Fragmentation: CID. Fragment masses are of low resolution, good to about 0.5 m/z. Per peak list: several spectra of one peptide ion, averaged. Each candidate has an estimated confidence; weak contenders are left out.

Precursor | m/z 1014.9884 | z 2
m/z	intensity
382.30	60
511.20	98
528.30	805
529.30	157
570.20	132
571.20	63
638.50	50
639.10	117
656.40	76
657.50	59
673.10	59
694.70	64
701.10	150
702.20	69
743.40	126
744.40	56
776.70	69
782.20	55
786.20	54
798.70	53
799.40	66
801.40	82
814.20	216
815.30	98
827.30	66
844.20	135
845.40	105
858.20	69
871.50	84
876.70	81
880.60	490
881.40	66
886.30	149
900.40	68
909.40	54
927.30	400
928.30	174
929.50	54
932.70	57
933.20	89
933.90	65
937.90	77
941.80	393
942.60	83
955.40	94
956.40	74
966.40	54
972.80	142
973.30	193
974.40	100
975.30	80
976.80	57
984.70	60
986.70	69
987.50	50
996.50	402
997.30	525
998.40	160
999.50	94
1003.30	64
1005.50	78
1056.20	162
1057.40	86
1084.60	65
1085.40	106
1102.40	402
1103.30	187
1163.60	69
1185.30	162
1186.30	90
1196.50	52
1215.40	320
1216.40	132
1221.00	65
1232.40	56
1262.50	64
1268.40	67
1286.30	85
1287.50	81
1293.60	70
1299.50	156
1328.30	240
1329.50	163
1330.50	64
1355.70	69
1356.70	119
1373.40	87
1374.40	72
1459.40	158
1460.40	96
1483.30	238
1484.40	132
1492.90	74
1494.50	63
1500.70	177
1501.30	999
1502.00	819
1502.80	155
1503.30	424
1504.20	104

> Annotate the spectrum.
528.30 = y5 | 743.40 = y7 +SQ | 844.20 = y8 +T | 973.30 = y9 +E | 1102.40 = y10 +E | 1215.40 = y11 +I | 1328.30 = y12 +L | 1459.40 = y13 +M | 798.70 = y14^2 +H | 880.60 = y15^2 +Y | 937.90 = y16^2 +D | 570.20 = b5 | 701.10 = b6 +M | 814.20 = b7 +L | 927.30 = b8 +I | 1056.20 = b9 +E | 1185.30 = b10 +E | 1286.30 = b11 +T | 1373.40 = b12 +S | 1501.30 = b13 +Q | 941.80 = b17^2 | 639.10 = y6-NH3 | 827.30 = y8-NH3 | 1085.40 = y10-NH3 | 909.40 = b8-H2O | 1268.40 = b11-H2O | 673.10 = a6 | 786.20 = a7 | 529.30 = y5 iso1 | 571.20 = b5 iso1 | 702.20 = b6 iso1 | 744.40 = y7 iso1 | 815.30 = b7 iso1 | 928.30 = b8 iso1 | 974.40 = y9 iso1 | 1103.30 = y10 iso1 | 1186.30 = b10 iso1 | 1216.40 = y11 iso1 | 1287.50 = b11 iso1 | 1329.50 = y12 iso1 | 1374.40 = b12 iso1 | 1460.40 = y13 iso1

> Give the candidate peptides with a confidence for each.
GPDYHMLIEETSQPGNIK 99%

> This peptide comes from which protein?
Glycerophosphodiester phosphodiesterase, periplasmic (glpQ, P09394), residues 278 to 295.

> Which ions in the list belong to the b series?
b5, b6, b7, b8, b9, b10, b11, b12, b13 and b17.

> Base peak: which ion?
m/z 1501.30 is assigned as b13, that is, the first 13 residues (GPDYHMLIEETSQ), charge 1+.